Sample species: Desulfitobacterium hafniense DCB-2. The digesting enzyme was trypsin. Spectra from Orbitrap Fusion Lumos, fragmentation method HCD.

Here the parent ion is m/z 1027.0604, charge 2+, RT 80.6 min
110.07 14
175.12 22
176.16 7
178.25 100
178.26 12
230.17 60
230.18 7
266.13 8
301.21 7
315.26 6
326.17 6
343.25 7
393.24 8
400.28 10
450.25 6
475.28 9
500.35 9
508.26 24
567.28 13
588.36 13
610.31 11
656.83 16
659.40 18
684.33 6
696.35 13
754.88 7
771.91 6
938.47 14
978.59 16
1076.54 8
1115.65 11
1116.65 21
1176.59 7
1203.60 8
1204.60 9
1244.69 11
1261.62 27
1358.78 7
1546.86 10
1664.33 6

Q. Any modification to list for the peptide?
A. The answer is yes: a TMT 6/10/11-plex tag on the N-terminus.

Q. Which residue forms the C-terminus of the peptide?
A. It is arginine (R).

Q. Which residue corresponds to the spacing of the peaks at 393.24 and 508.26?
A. Gap of 115.02 observed, consistent with residue mass 115.03 for aspartate (D).

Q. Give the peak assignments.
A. 110.07: imm H, 175.12: y1, 230.17: cleaved tag, 266.13: int(HGA), 393.24: b1, 450.25: int(HIAQ), 508.26: b2, 696.35: b4, 938.47: b6, 978.59: y9, 1115.65: y10, 1203.60: b9, 1204.60: b9 isotope, 1244.69: y11

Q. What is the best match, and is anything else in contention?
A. {"[+229.1629]-YDTSIEHGAHIAQLLR": "secure"}

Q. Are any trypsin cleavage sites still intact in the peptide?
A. There are none.